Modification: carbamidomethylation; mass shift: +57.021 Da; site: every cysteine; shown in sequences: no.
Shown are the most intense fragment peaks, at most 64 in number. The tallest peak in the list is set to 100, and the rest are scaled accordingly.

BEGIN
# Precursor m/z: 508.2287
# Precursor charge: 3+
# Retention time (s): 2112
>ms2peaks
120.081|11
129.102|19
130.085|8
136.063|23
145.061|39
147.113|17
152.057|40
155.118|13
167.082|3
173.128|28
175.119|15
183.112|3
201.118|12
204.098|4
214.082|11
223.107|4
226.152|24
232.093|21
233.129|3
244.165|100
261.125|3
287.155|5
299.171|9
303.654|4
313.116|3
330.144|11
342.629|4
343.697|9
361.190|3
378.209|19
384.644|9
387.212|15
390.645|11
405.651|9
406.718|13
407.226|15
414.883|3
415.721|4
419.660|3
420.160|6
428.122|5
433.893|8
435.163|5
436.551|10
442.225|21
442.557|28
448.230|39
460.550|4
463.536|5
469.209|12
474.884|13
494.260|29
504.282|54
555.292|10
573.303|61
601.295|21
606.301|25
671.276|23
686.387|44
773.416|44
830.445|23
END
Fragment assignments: 175.119 = y_1 | 573.303 = b_5 | 287.155 = b_5++ | 686.387 = b_6 | 343.697 = b_6++ | 773.416 = b_7 | 387.212 = b_7++ | 555.292 = b_5-H2O | 378.209 = b_7-H2O++
Rank 1: KSLPM(ox)LSS(ph)GLT(ph)GR (prob. 0.45); KSLPM(ox)LS(ph)S(ph)GLTGR (prob. 0.30); another sequence or form (prob. 0.25)
The site of the modification is ambiguous.
Measured neutral mass: 1521.664 Da

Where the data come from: The sample analysed here came from Homo sapiens. The sample: material: cancer cell line. Proteins were digested with trypsin. Spectrometer: Q Exactive Plus.